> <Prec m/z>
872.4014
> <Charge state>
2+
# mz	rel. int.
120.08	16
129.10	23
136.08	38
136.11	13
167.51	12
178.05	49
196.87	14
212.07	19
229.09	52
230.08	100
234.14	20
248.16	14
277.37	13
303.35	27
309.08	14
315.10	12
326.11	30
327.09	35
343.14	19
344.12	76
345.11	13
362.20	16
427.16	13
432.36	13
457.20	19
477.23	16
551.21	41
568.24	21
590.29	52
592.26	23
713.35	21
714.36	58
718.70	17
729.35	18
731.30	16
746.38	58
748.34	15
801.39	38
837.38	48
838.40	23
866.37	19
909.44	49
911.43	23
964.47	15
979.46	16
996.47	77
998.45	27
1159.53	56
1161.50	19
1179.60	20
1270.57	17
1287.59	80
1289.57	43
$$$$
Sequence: NNN(+0.98)LGAYSYGVNNNTK
Confidence: more likely than not
Close rivals: NN(+0.98)NLGAYSYGVNNNTK (less likely); N(+0.98)NNLGAYSYGVNNNTK (less likely)
The doubt is over which residue is modified.
Ions assigned under the best match: 230.08: int(NN(+0.98)) | 1287.59: y12+ | 996.47: y9+ | 344.12: b3+ | 746.38: y7+ | 1159.53: y10+ | 590.29: y5+ | 229.09: b2+ | 909.44: y8+ | 136.08: imm(Y) | 327.09: b3-NH3+ | 326.11: b3-H2O+ | 129.10: y1-H2O+ | 568.24: b6-NH3+ | 212.07: b2-NH3+ | 457.20: b4+ | 343.14: int(NNN) | 729.35: y7-NH3+ | 1270.57: y12-NH3+ | 731.30: b7-NH3+ | 362.20: y3+ | 979.46: y9-NH3+ | 248.16: y2+

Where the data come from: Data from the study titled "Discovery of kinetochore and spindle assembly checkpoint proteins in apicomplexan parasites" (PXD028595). The specimen is from Plasmodium berghei anka. Sample conditions: strain: ANKA; extract: immunoprecipitation (on-bead digest). The spectra were recorded on Q Exactive HF.